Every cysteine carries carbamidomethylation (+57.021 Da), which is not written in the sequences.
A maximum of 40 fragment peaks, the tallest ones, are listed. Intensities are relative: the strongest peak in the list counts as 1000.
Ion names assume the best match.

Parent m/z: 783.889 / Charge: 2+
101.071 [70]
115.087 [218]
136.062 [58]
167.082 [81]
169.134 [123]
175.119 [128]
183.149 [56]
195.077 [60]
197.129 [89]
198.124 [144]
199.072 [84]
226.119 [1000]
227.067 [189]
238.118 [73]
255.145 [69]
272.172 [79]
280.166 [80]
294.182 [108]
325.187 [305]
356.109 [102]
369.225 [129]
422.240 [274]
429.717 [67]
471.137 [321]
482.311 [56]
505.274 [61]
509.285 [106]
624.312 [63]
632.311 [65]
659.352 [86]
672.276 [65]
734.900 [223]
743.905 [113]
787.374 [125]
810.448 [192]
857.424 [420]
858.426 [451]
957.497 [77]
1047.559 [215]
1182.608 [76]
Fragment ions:
175.12 → y1+
272.17 → y2+
482.31 → y4+
810.45 → y8+
294.18 → b3+
422.24 → b4+
255.15 → y2-NH3+
1047.56 → y11-H3PO4+
659.35 → b7-H3PO4+
734.90 → precursor-H3PO4++
325.19 → int. PVQ
101.07 → Imm-Q
Hits:
* PPVQPAS(ph)PSGSPLPR [90%]
PTMs: phosphorylation on S7 | Formula: C66H108N19O23P | Calculated monoisotopic mass: 1565.7603 Da | Matched intensity: 29% | Bond coverage: 6 of 14 | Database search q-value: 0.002 | Protein match: Meiotically up-regulated 72 protein (NCU09079, V5IPY0) | Organism: Neurospora crassa

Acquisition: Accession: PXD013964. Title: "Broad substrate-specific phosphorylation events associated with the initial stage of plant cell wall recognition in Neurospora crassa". Organism: Neurospora crassa. Proteolysis: trypsin. Measurements were performed with Q Exactive as the instrument.